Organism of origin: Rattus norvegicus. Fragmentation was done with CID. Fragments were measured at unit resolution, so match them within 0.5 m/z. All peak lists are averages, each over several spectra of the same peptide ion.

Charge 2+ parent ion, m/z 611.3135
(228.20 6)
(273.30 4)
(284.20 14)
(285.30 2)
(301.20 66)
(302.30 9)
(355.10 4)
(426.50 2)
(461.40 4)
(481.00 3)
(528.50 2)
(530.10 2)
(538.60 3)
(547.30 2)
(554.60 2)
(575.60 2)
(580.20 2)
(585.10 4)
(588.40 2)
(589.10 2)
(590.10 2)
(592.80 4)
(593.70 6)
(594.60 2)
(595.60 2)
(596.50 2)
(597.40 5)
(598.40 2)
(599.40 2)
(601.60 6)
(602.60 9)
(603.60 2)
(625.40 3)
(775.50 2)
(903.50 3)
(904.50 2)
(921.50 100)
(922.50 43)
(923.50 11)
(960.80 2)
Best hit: YHPAQPLHMK
Reliability: 0.99
PTMs: none
Cleavages seen: 2 of 9
Protein match: D-amino-acid oxidase (Dao, O35078)
Position in protein: 23-32
Organism: Rattus norvegicus
Peak identities: a2 at 273.30, b2-NH3 at 284.20, b2 at 301.20, y8^2 at 461.40, b5 at 597.40, b5 M+1 at 598.40, precursor-H2O^2 at 602.60, y5 at 625.40, y8-H2O at 903.50, y8 at 921.50, y8 M+1 at 922.50